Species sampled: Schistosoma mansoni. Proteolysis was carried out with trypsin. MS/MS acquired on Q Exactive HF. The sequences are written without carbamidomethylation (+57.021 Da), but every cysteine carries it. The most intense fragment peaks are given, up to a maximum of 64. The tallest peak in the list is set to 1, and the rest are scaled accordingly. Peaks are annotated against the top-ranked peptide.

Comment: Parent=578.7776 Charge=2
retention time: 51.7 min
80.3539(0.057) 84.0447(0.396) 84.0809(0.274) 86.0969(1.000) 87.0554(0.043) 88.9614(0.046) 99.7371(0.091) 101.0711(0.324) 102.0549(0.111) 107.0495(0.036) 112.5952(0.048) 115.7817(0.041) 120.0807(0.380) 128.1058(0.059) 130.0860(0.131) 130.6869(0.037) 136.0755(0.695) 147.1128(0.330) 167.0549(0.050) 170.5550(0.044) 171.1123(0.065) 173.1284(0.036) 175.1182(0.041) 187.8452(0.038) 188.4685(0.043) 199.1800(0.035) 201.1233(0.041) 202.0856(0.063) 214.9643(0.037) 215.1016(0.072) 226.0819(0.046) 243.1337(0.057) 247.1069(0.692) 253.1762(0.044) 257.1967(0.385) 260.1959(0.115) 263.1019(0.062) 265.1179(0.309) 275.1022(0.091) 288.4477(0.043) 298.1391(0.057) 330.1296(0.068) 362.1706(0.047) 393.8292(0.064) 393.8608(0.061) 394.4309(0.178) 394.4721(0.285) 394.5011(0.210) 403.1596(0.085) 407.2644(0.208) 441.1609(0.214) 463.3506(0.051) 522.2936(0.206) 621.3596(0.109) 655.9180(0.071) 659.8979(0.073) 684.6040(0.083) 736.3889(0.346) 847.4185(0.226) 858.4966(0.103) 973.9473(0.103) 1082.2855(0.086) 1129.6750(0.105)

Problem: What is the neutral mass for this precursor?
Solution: First m/z − 1.00728, then × 2: 1155.541 Da.

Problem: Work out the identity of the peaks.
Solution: y(1) at 147.11, y(2) at 260.20, y(3) at 407.26, y(4) at 522.29, y(5) at 621.36, y(6) at 736.39, y(1)-NH3 at 130.09, y(7)-NH3 at 847.42, b(2)-H2O at 275.10, b(3)-H2O at 403.16, a(1) at 102.05, a(2) at 265.12, DV internal at 215.10, DF internal at 263.10, DVD internal at 330.13, VDF internal at 362.17, imm(E-H2O) at 84.04, imm(K-NH3) at 84.08, imm(L/I) at 86.10, imm(Q) at 101.07, imm(F) at 120.08, imm(Y) at 136.08

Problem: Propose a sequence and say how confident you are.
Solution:
#1 EYQDVDFLK, 99%

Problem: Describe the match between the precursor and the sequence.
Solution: The error is -3.6 ppm relative to the theoretical m/z of 578.7797.

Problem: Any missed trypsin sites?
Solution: There are none.

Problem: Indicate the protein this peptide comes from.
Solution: Poly [ADP-ribose] polymerase (A0A3Q0KLJ1), residues 309 to 317.

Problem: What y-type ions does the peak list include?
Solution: y1, y2, y3, y4, y5 and y6.